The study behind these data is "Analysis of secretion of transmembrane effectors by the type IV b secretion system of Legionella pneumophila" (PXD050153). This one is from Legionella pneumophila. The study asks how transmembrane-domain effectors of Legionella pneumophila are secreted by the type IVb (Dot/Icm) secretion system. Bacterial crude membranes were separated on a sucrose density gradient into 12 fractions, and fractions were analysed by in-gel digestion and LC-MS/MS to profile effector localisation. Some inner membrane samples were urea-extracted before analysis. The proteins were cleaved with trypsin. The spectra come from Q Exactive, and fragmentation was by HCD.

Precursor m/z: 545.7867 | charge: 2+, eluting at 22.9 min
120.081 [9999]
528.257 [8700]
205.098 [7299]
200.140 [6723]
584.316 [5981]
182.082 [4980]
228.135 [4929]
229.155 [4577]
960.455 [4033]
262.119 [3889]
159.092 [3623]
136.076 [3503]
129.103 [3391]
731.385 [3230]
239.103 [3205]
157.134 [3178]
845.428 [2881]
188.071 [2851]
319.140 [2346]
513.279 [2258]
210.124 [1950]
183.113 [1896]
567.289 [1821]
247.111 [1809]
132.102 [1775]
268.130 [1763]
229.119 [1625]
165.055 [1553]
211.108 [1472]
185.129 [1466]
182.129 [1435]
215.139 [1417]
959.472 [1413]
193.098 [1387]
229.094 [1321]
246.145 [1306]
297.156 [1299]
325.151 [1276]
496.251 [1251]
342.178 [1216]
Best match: KGVNNAFNNL
Probability correct: 0.99
Formula: C47H75N15O15 | Precursor mass error: +2.0 ppm | Matched intensity: 33% | Backbone bonds with an ion: 5 of 9 | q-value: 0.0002 | Peptide ends: one end was not made by the enzyme
Fragment matches: 132.102 y1; 246.145 y2; 513.279 b5; 584.316 b6; 731.385 b7; 845.428 b8; 959.472 b9; 228.135 y2-H2O; 229.119 y2-NH3; 342.178 y3-H2O; 496.251 b5-NH3; 567.289 b6-NH3; 120.081 imm. F